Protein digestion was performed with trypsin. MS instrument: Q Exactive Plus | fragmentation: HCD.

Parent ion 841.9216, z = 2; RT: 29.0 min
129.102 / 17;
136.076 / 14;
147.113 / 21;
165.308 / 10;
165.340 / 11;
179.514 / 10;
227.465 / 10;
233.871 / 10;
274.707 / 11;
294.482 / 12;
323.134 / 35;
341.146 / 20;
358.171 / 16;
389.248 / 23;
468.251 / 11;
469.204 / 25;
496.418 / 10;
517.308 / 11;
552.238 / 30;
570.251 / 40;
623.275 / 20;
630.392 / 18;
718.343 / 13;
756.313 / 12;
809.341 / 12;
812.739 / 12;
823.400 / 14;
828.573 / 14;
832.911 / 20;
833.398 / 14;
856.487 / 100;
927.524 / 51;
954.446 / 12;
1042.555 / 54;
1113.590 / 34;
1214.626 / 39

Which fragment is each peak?
129.10,y1-H2O
147.11,y1
323.13,b3-H2O
341.15,b3
358.17,internal TQQ
389.25,y2
469.20,b4
517.31,y3
552.24,b5-H2O
570.25,b5
623.28,b6-H2O
630.39,y4
756.31,b7
809.34,b8-H2O
832.91,precursor-H2O++
833.40,precursor-NH3++
856.49,y6
927.52,y7
1042.56,y8
1113.59,y9
1214.63,y10

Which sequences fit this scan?
[Gln->pyro-Glu]-QTQQTADAPEIQK[GG]K (prob. 0.99)

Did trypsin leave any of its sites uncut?
Count: 0.

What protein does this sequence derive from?
Sister chromatid cohesion protein PDS5 homolog A (PDS5A, B6EUB3), residues 508 to 521 (other genes whose proteins hold it: 4).

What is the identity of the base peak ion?
You are looking at y6 at m/z 856.487, which corresponds to the last 6 residues (PEIQKK), charge 1+.

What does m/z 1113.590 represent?
m/z: 1113.590 | Ion: y9 | Description: the last 9 residues (ADAPEIQKK), charge 1+